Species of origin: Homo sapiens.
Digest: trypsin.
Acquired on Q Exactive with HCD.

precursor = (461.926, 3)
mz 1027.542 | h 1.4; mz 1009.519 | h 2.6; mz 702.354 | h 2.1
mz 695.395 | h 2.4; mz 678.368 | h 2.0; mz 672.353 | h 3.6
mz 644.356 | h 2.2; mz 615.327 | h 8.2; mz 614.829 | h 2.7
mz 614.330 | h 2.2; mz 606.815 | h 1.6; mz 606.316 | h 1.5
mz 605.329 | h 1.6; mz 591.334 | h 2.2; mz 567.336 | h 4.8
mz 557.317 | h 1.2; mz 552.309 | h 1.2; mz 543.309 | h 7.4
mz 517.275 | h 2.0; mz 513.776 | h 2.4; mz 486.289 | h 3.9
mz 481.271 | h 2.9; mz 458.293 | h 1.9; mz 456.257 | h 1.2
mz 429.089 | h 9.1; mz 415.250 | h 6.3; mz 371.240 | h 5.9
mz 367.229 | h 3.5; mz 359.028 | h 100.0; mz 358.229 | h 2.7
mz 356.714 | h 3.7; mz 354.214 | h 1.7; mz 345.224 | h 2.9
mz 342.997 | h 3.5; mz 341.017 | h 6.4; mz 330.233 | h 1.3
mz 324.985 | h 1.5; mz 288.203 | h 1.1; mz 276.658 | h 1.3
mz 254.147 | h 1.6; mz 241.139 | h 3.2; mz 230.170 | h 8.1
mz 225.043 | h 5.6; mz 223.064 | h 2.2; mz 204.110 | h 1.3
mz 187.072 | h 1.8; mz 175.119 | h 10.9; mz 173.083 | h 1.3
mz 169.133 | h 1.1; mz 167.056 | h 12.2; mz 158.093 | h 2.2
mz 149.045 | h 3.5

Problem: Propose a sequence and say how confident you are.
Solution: [TMT6plex]-QGAGEQGRPVR [very strong, 99%]

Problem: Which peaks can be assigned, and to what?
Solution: y1+ at 175.119 | tag ion at 230.170 | b4+ at 543.309 | b2+ at 415.250 | y3+ at 371.240 | y5-NH3+ at 567.336 | b3+ at 486.289 | y6++ at 356.714 | b5+ at 672.353 | b1+ at 358.229 | y10-NH3+ at 1009.519 | y10++ at 513.776 | y6-NH3+ at 695.395 | y1-NH3+ at 158.093 | a5+ at 644.356 | a3+ at 458.293 | y3-NH3+ at 354.214 | b10++ at 605.329 | a1+ at 330.233

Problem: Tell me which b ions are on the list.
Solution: b1, b2, b3, b4, b5 and b10.

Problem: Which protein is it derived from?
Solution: Y-box-binding protein 1 (YBX1, P67809), residues 224 to 234.

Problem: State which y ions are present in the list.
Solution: y1, y3, y6 and y10.

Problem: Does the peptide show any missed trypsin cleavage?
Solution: No site was missed.